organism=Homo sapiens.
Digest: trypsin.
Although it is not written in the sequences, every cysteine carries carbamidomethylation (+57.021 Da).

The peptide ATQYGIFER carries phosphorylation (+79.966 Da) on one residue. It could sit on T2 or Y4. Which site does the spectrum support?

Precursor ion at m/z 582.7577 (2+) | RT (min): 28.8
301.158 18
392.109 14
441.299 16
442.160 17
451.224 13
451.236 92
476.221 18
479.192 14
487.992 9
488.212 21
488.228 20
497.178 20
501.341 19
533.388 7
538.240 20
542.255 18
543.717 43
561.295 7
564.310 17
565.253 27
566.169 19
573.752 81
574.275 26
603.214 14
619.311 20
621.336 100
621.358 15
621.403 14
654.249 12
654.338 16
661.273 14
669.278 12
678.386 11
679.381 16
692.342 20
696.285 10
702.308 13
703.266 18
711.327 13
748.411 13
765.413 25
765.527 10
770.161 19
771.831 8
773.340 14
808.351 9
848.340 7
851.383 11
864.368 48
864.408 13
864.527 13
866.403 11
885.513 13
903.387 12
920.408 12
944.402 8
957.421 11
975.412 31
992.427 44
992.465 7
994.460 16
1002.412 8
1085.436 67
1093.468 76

Looking at y6 at 864.368 and y7 at 992.427, the match is with Y4, not with T2. It sits on Y4: ATQY[+79.9663]GIFER.

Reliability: 99%
Assignments: 451.224 -> y3 | 538.240 -> y8-H2O 2+ | 564.310 -> y4 | 573.752 -> parent-H2O 2+ | 621.336 -> y5 | 696.285 -> b6-H2O | 864.368 -> y6 | 975.412 -> y7-NH3 | 992.427 -> y7 | 1093.468 -> y8